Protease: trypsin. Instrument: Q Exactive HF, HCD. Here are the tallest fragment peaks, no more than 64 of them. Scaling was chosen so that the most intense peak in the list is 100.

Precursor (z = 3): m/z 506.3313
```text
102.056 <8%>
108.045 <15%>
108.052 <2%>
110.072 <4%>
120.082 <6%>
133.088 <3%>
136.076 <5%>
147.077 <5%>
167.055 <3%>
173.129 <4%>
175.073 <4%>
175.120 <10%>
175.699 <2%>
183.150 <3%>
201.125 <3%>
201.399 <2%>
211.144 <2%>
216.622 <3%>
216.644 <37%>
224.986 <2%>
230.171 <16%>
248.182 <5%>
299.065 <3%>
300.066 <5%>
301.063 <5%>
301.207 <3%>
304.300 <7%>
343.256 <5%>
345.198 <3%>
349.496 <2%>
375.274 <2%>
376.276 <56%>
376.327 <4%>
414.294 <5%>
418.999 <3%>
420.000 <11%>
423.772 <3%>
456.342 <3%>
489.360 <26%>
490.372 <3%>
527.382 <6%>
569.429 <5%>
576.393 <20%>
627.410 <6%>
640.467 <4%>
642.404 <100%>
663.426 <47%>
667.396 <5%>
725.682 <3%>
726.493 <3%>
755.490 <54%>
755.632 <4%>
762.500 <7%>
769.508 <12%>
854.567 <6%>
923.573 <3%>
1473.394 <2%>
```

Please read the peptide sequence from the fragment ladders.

The precursor, m/z 506.3313 with charge state 3+, has neutral mass 1515.972 Da.

Take water plus a proton (19.018) as the start and read the y series from the C-terminus:
y1 376.276: +357.258 = K(+229.16)
y2 489.360: +113.084 = L/I
y3 576.393: +87.033 = S
y4 663.426: +87.033 = S
y5 762.500: +99.074 = V
Intact peptide (MH+) less the final y ion: 754.48 = a gap that this step does not resolve

b series read N-terminus first; origin at a proton (1.007):
b1 301.207: +300.200 = A with the terminal +229.16
b2 414.294: +113.087 = L/I
b3 527.382: +113.088 = L/I
b4 642.404: +115.022 = D
b5 755.490: +113.086 = L/I

[+229.1629]-ALLDIVSSLK[+229.1629] matches; calculated mass 1515.964 Da. The ladders do not distinguish L from I.

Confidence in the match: 99%
Explained peaks:
147.08 → int SS-CO
173.13 → int SL-CO
175.07 → int SS
201.13 → int SL
230.17 → tag ion
301.21 → b1
376.28 → y1
414.29 → b2
489.36 → y2
527.38 → b3
576.39 → y3
642.40 → b4
663.43 → y4
755.49 → b5
762.50 → y5
923.57 → b7-H2O